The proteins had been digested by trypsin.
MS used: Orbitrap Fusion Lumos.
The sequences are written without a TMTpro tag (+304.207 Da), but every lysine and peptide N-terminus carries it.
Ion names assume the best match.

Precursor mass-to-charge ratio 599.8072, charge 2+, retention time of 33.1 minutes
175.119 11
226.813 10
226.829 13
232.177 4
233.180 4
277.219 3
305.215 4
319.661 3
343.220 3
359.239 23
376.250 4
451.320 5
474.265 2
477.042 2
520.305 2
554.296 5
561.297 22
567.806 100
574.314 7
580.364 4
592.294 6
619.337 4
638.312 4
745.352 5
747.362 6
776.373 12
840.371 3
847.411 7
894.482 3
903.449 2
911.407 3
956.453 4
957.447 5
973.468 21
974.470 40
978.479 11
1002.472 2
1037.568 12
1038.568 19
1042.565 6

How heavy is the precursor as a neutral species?
Neutral mass = 2 × (m/z − 1.00728) = 1197.600 Da.

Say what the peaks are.
| m/z | ion |
|---|---|
| 175.119 | y1 +R |
| 359.239 | y3 +AL |
| 474.265 | y4 +D |
| 561.297 | y5 +S |
| 747.362 | y7 +AD |
| 638.312 | b3 +M[+15.9949]AD |
| 840.371 | b5 +SD |
| 911.407 | b6 +A |
| 574.314 | b3-CH4SO |
| 776.373 | b5-CH4SO |
| 847.411 | b6-CH4SO |
| 567.806 | parent-CH4SO 2+ |
| 305.215 | intact tag |

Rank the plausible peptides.
1. M[+15.9949]ADSDALR	99%